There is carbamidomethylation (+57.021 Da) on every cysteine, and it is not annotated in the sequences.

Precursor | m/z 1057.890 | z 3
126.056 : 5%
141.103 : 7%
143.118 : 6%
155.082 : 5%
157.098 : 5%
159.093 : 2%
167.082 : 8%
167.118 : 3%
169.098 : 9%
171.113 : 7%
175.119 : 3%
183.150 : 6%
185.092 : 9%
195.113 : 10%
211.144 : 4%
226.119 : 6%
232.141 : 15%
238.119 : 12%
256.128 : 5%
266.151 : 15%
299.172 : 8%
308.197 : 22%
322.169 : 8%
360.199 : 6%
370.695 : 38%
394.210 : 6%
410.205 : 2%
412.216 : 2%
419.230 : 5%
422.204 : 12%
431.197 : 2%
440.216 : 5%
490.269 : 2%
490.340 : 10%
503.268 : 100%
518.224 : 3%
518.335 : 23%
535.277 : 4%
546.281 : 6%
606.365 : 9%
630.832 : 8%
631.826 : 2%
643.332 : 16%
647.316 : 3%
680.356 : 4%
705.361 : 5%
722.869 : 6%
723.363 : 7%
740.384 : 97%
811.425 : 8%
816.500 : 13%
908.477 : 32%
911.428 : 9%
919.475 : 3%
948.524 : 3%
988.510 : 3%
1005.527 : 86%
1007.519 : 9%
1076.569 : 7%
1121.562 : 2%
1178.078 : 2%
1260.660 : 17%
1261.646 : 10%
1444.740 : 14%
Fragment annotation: 141.103 [PA-28 internal], 143.118 [a2], 155.082 [PG internal], 157.098 [SP-28 internal], 159.093 [immonium W], 167.082 [SP-18 internal], 167.118 [PP-28 internal], 169.098 [PA internal], 171.113 [b2], 175.119 [y1], 183.150 [PL-28 internal], 185.092 [SP internal], 195.113 [PP internal], 211.144 [PL internal], 226.119 [QP internal], 232.141 [y2], 238.119 [SPA-18 internal], 256.128 [SPA internal], 266.151 [PAP internal], 299.172 [b3], 308.197 [PPL internal], 322.169 [y5^2], 360.199 [y3], 370.695 [y6^2], 394.210 [PAGPA internal], 440.216 [PSPSA internal], 503.268 [y9^2], 518.224 [PGFES internal], 518.335 [PPLPL internal], 546.281 [y4], 606.365 [b6], 630.832 [y12^2], 643.332 [y5], 722.869 [y14^2], 723.363 [y6-17], 740.384 [y6], 811.425 [y7], 816.500 [b8], 908.477 [y8], 919.475 [y19^2], 988.510 [y9-17], 1005.527 [y9], 1076.569 [y10], 1178.078 [y24^2], 1260.660 [y12], 1444.740 [y14]
First choice: AVQPPLPLPGFESPAGPAPSPSAPPAPPWQGR isolated at M+1 (90%)
Theoretical neutral mass: 3169.6349 Da
Protein: Transcriptional enhancer factor TEF-3 (TEAD4, Q15561)
Protein positions: 186-217
Measured neutral mass: 3170.648 Da (M+1 peak)
Residues the ladder does not order: A1-V2, P4-L6, P7-L8, P9-S13, P14-A18, P19-S20, P21-S22

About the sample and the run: The origin of the sample is Homo sapiens. Precursors were fragmented using HCD.